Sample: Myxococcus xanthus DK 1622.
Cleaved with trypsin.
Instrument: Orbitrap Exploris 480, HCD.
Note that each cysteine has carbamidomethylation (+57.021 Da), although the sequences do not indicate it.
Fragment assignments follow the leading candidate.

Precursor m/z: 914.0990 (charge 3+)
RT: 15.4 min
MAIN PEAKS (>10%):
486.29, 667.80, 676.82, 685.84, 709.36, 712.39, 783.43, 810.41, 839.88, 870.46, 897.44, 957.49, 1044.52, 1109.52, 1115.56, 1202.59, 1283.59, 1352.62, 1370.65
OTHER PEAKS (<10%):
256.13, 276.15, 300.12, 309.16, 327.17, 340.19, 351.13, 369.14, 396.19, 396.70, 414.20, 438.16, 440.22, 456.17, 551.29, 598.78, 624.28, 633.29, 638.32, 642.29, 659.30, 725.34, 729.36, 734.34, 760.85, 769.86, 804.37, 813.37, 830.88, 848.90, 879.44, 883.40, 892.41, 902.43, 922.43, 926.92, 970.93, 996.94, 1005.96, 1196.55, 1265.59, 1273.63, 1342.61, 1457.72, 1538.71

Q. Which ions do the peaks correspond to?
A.
256.13 internal SPA
276.15 y2
300.12 internal SPD
327.17 internal PASA
340.19 internal EPL
396.70 b8-H2O++
414.20 internal PASAS
440.22 b9-H2O++
486.29 y4
551.29 b5
598.78 b12++
633.29 b13-H2O++
638.32 b6
642.29 b13++
685.84 y14++
709.36 b7
712.39 y6
725.34 b15-H2O++
729.36 y15++
734.34 b15++
760.85 b16-H2O++
769.86 b16++
783.43 y7
804.37 b17-H2O++
810.41 b8
813.37 b17++
839.88 b18-H2O++
848.90 b18++
870.46 y8
879.44 b9-H2O
883.40 b19-H2O++
892.41 b19++
897.44 b9
922.43 y19++
926.92 b20-H2O++
957.49 y9
970.93 b21-NH3++
1005.96 b22-H2O++
1044.52 y10
1109.52 b11
1115.56 y11
1196.55 b12
1202.59 y12
1265.59 b13-H2O
1273.63 y13
1283.59 b13
1352.62 b14-H2O
1370.65 precursor++
1457.72 y15
1538.71 b16

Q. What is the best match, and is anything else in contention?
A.
1. RAPPESATSPDSSSPASASSSAPEPLEK (0.99)

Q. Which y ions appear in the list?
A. y2, y4, y6, y7, y8, y9, y10, y11, y12, y13, y14, y15 and y19.

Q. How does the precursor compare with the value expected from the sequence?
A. That is an error of -3.0 ppm, since the calculated m/z is 914.1018.